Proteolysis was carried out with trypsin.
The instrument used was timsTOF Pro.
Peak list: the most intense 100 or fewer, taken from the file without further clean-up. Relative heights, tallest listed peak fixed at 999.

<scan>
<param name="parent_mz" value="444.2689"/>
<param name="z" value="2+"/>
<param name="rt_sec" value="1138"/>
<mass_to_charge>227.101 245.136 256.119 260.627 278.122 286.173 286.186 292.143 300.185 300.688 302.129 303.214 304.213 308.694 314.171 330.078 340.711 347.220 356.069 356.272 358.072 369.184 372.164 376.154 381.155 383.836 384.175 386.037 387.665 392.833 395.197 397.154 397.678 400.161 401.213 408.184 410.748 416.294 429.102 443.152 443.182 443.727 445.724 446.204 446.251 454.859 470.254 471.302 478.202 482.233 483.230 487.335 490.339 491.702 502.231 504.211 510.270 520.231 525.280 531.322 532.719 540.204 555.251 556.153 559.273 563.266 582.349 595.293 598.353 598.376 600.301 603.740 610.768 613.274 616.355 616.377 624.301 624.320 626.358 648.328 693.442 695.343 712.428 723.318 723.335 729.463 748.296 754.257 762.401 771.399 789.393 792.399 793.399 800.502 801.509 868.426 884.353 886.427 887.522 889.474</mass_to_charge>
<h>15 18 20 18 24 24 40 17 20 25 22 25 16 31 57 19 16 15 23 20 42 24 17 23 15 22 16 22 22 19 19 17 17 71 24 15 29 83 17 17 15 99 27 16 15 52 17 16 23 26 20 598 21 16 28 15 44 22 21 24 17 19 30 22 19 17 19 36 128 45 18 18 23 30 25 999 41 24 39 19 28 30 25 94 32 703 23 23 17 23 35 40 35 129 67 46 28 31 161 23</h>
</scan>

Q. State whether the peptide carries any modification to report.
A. The answer is no.

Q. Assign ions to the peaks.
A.
- 303.214: y2 +KR
- 416.294: y3 +I
- 487.335: y4 +A
- 616.377: y5 +E
- 308.694: y5 2+
- 729.463: y6 +L
- 800.502: y7 +A
- 286.186: y2-NH3
- 712.428: y6-NH3
- 314.171: internal-ALE
- 801.509: y7 M+1

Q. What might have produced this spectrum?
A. SALEAIKR
How sure: 0.99
Other contenders: none found